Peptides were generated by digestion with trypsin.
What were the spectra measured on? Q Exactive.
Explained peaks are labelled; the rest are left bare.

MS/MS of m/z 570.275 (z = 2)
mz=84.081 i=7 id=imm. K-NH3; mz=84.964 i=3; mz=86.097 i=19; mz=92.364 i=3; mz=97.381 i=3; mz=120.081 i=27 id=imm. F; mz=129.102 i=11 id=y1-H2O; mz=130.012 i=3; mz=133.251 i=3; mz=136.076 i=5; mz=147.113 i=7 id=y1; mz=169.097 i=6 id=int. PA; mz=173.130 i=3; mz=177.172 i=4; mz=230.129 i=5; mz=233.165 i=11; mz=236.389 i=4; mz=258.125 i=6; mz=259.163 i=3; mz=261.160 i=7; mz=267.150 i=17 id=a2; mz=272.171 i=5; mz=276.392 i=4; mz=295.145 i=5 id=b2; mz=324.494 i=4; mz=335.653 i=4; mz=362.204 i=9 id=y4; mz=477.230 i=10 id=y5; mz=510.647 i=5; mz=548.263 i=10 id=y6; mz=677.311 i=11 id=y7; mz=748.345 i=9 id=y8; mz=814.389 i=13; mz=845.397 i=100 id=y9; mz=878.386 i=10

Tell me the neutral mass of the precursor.
The value is 1138.535 Da, the product of (m/z − 1.00728) and 2.

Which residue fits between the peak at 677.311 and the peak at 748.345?
The gap amounts to 71.034; the matching residue is alanine (A) at residue mass 71.037.

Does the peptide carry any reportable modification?
Yes (deamidation on N7).

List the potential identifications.
FFPAEAN(+0.98)GGTK [very high]

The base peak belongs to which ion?
The signal at m/z 845.397 is annotated y9: the last 9 residues (PAEANGGTK), charge 1+.

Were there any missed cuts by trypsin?
Zero.